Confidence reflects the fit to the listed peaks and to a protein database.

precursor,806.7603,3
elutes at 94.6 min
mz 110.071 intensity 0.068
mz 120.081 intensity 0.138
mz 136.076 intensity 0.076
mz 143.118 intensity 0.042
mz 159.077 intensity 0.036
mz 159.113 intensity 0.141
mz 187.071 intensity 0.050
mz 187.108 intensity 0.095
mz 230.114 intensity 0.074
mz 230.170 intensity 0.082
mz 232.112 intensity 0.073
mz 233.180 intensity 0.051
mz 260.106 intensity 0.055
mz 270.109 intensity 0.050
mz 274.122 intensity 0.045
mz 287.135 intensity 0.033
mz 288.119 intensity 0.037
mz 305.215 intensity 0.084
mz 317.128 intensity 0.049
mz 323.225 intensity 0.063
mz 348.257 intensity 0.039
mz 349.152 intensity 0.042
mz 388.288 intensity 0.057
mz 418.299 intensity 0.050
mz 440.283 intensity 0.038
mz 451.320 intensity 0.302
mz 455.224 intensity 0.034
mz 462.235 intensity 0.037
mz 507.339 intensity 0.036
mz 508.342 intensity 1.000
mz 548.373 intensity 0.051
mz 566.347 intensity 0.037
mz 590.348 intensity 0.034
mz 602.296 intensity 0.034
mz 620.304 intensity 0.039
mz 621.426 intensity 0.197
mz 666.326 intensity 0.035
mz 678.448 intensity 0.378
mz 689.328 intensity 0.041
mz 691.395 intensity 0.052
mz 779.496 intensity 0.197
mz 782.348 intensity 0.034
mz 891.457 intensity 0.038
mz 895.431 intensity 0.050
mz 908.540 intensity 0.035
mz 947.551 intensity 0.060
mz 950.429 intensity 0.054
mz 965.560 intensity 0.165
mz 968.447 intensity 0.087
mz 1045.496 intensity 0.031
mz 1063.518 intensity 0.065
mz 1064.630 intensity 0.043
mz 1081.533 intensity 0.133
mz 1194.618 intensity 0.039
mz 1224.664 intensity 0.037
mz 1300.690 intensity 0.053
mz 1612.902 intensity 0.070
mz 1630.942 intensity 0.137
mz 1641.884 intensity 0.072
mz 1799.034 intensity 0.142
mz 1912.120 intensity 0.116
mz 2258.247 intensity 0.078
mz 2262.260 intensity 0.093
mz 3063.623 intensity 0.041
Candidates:
- SVTQGFSFNILC(cam)VGETGIGK(tmtpro) | high
Chemical formula: C101[13C]7H173N25[15N]2O33S | Matched intensity: 68% | Bonds covered: 13 of 19 | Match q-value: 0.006 | From protein: Septin-8 (Septin8, B0BNF1) | Position in protein: 38-57 | Species: Rattus norvegicus | Precursor neutral mass: 2417.259 Da | Order not shown by the fragments: S1-V2, T3-F6, S7-N9
Peak annotations:
508.342 y2
678.448 y4
451.320 y1
621.426 y3
779.496 y5
965.560 y7
159.113 a2
120.081 Imm-F
1081.533 b10
187.108 b2
968.447 b9
305.215 cleaved tag
230.114 int(TQ)
232.112 int(C(cam)V-CO)
1063.518 b10-H2O
947.551 y7-H2O
260.106 int(C(cam)V)
187.071 int(GE)
270.109 int(GET-H2O)
317.128 int(C(cam)VG)
274.122 int(LC(cam))
1064.630 y8
349.152 int(SFN)
689.328 b7-H2O
1194.618 b11
620.304 b6
288.119 int(GET)
462.235 int(SFNI)
1224.664 y9
159.077 int(TG)
908.540 y6
455.224 b5-H2O
602.296 b6-H2O
287.135 int(TQG)

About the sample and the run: Sample from Rattus norvegicus. The peptides result from digestion with trypsin. The instrument was Q Exactive HF.